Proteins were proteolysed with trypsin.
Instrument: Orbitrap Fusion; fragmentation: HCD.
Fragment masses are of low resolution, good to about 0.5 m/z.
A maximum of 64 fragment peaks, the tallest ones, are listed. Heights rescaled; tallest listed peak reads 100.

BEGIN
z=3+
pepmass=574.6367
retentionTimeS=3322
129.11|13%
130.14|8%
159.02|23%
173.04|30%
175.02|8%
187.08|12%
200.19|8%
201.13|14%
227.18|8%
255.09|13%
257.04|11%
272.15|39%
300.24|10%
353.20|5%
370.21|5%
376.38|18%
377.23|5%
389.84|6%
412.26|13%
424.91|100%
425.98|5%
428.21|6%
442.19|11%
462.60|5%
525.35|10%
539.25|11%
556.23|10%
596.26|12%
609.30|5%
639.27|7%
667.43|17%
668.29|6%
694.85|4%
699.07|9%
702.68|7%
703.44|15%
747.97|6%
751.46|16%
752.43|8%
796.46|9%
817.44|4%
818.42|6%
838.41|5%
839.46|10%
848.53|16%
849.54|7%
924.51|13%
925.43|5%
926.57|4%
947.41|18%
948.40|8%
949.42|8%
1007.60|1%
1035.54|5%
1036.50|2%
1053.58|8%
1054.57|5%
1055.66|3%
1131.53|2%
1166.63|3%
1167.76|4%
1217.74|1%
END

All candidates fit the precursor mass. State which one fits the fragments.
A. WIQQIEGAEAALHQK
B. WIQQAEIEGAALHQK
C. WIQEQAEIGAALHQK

Answer: A
Looking at matched b and y ions, we get 14 for A, 9 for B and 7 for C.

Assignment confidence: high
Assigned peaks: y1-H2O 129.11, immonium W 159.02, a2 272.15, b2 300.24, y3 412.26, b3 428.21, y4 525.35, b4-NH3 539.25, b4 556.23, y5 596.26, y6 667.43, y6 isotope 668.29, y7 796.46, b7-NH3 838.41, y9 924.51, y9 isotope 925.43, y10-H2O 1035.54, y10 1053.58, y10 isotope 1054.57, y11 1166.63